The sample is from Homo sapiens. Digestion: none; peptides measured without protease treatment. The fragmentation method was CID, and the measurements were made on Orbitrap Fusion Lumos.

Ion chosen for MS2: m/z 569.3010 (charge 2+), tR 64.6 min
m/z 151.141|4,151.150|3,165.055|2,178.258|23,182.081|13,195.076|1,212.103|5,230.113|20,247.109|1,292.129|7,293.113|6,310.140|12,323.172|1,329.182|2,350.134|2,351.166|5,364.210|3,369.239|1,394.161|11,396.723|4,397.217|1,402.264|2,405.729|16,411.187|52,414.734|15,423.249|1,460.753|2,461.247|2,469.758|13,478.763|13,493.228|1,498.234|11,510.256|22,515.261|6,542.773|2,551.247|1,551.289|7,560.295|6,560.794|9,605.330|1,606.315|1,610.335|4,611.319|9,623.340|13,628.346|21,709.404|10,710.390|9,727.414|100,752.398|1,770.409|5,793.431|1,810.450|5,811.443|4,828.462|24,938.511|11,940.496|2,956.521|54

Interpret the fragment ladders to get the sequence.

For precursor m/z 569.3010 and charge 2+: neutral mass 1136.587 Da.

y ladder, starting at 19.018 for water plus a proton, read from the C-terminus:
y1 182.081: +163.063 = Y
y2 310.140: +128.059 = Q
y3 411.187: +101.047 = T
y4 510.256: +99.069 = V
y5 623.340: +113.084 = L/I
y6 770.409: +147.069 = F
Whole peptide (MH+) minus the last y ion: 367.19 = unidentified residues

Stepping through the b ions from the N-terminus, beginning from a proton (1.007):
b(n) 515.261: +514.254 = unidentified residues
b(n) 628.346: +113.085 = L/I
b(n) 727.414: +99.068 = V
b(n) 828.462: +101.048 = T
b(n) 956.521: +128.059 = Q
From the final b ion to the whole peptide (MH+ minus water): 163.06 = Y

These steps get as far as {367.19}FLVTQY, leaving the gaps open. Each L may be isoleucine.

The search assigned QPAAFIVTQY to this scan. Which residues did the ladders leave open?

QPAA accounts for the 367.19 gap (calc. 367.186).
Peptide mass: 1136.587 Da (calculated).

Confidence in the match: 0.99
Labelled peaks:
182.081: y1
310.140: y2
411.187: y3
510.256: y4
623.340: y5
770.409: y6
515.261: b5
628.346: b6
727.414: b7
828.462: b8
956.521: b9
292.129: y2-H2O
293.113: y2-NH3
394.161: y3-NH3
493.228: y4-NH3
605.330: y5-H2O
606.315: y5-NH3
752.398: y6-H2O
351.166: b4-NH3
498.234: b5-NH3
610.335: b6-H2O
611.319: b6-NH3
709.404: b7-H2O
710.390: b7-NH3
810.450: b8-H2O
811.443: b8-NH3
938.511: b9-H2O
560.295: p-H2O²⁺
212.103: int TQ-H2O
230.113: int TQ
329.182: int VTQ
560.794: p-H2O²⁺ 13C